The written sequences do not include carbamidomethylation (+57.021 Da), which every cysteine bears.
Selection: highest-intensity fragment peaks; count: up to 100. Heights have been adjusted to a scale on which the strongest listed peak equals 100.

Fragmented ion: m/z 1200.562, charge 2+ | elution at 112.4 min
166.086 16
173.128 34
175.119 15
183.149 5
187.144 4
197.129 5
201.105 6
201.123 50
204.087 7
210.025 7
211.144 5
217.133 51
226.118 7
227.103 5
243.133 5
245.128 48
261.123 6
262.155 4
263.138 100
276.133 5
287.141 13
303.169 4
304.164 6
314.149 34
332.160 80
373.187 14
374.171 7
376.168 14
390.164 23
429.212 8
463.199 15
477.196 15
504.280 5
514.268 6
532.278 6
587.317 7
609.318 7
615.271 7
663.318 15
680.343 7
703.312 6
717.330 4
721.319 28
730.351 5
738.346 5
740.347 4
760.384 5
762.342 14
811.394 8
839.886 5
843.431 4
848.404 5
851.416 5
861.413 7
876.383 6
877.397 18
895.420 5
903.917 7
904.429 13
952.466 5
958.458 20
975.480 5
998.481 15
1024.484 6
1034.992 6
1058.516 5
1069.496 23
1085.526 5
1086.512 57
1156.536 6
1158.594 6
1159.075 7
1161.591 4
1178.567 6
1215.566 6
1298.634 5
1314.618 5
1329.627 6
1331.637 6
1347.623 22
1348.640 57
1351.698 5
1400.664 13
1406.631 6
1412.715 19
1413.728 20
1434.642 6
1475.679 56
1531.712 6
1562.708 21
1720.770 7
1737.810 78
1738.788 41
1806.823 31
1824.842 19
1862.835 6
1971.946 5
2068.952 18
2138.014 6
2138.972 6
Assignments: 166.086 y1 +F, 263.138 y2 +P, 740.347 y6, 877.397 y7 +H, 1024.484 y8 +F, 1348.640 y11 +PLN, 1737.810 y14 +PYE, 1824.842 y15 +S, 1971.946 y16 +F, 2068.952 y17 +P, 1034.992 y17^2+, 201.123 b2 +SL, 332.160 b3 +M, 429.212 b4 +P, 663.318 b6 +FS, 760.384 b7 +P, 1862.835 b16, 2138.014 b18 +FQ, 1069.496 b18^2+, 245.128 y2-18, 373.187 y3-18, 374.171 y3-17, 1331.637 y11-17, 730.351 y12-18^2+, 1720.770 y14-17, 1806.823 y15-18, 903.917 y15-18^2+, 314.149 b3-18, 173.128 a2, 304.164 a3, 183.149 internal PL-28, 211.144 internal PL, 226.118 internal QP, 227.103 internal EP, 261.123 internal PY, 276.133 internal FQ, 376.168 internal MPF, 390.164 internal PYE, 463.199 internal MPFS, 477.196 internal SPYE, 609.318 internal PLNFH, 721.319 internal PFSPYE
First choice: SLMPFSPYEPLNFHAMFQPF, very high, 99%
PTMs: none; Formula: C116H158N24O28S2; Theoretical neutral mass: 2399.1119 Da; Explained intensity: 57%; From protein: Clusterin (CLU, P10909); Residues: 228-247; Neutral mass: 2399.109 Da

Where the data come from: organism=Homo sapiens. Fragmentation | HCD.